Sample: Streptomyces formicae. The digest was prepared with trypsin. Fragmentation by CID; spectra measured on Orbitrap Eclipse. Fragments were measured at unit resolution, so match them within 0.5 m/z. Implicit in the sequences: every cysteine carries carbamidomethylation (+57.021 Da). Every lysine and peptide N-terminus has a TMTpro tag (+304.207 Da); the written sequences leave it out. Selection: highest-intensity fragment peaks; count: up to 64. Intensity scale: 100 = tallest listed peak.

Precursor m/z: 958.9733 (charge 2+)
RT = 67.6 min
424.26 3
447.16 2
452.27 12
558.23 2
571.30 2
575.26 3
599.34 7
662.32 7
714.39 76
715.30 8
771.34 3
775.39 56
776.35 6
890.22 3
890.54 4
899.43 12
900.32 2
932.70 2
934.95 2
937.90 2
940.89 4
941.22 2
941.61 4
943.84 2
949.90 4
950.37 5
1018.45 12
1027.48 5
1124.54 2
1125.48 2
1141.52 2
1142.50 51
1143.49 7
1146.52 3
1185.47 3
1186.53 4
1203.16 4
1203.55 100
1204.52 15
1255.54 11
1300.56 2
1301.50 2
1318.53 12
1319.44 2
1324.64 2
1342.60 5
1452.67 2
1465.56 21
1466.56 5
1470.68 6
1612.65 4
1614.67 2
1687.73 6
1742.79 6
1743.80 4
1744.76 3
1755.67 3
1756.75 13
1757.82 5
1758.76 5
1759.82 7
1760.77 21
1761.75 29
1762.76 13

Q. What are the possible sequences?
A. {"FFDGQGADLSQGSQR": "very strong, 99%"}

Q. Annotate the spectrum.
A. 424.26 is a1, 447.16 is y4, 452.27 is b1, 558.23 is y5-NH3, 571.30 is a2, 575.26 is y5, 599.34 is b2, 662.32 is y6, 714.39 is b3, 715.30 is b3 isotope, 771.34 is b4, 775.39 is y7, 776.35 is y7 isotope, 890.54 is y8, 899.43 is b5, 900.32 is b5 isotope, 949.90 is p-H2O++, 1018.45 is y10, 1027.48 is b7, 1124.54 is b8-H2O, 1142.50 is b8, 1143.49 is b8 isotope, 1146.52 is y11, 1185.47 is y12-H2O, 1186.53 is y12-NH3, 1203.55 is y12, 1204.52 is y12 isotope, 1255.54 is b9, 1300.56 is y13-H2O, 1318.53 is y13, 1319.44 is y13 isotope, 1324.64 is b10-H2O, 1342.60 is b10, 1452.67 is b11-H2O, 1465.56 is y14, 1466.56 is y14 isotope, 1470.68 is b11, 1614.67 is b13, 1742.79 is b14, 1743.80 is b14 isotope

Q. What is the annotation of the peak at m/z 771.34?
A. The peak at m/z 771.34 comes from b4, that is, the first 4 residues (FFDG), charge 1+.